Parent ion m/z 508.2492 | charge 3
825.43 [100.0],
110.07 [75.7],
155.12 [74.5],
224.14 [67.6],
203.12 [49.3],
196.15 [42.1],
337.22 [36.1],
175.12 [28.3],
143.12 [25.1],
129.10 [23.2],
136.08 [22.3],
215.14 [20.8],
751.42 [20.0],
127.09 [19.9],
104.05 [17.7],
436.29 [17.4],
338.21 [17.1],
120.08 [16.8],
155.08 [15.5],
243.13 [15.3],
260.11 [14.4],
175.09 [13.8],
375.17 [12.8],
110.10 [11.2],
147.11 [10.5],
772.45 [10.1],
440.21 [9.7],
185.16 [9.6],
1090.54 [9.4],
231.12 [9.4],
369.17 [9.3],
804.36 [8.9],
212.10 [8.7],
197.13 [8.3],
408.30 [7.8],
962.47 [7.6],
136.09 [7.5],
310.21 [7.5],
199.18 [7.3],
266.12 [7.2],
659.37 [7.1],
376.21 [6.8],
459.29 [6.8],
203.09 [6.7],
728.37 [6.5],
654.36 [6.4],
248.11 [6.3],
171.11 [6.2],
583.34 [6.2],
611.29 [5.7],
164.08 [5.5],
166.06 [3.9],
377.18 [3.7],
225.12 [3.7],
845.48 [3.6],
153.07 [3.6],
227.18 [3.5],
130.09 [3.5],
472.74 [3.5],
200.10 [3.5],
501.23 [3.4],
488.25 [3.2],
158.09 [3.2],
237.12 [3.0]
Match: VMAMGAHPNYLYR (99%)
Modifications: none; Formula: C68H103N19O17S2; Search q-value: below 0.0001; Species: Neurospora crassa; Precursor neutral mass: 1521.726 Da
Annotated peaks: y1 (175.12), y5 (728.37), y6 (825.43), y7 (962.47), y9 (1090.54), y10(2+) (611.29), b2 (231.12), y1-NH3 (158.09), a2 (203.12), int AMG (260.11), int GAH (266.12), int PNY (375.17), Imm-M (104.05), Imm-H (110.07), Imm-Y (136.08)

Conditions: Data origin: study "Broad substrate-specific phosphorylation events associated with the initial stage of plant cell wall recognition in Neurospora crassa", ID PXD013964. The biological source of the sample is Neurospora crassa. The protein sample was treated with trypsin for digestion. Note that the instrument was Q Exactive.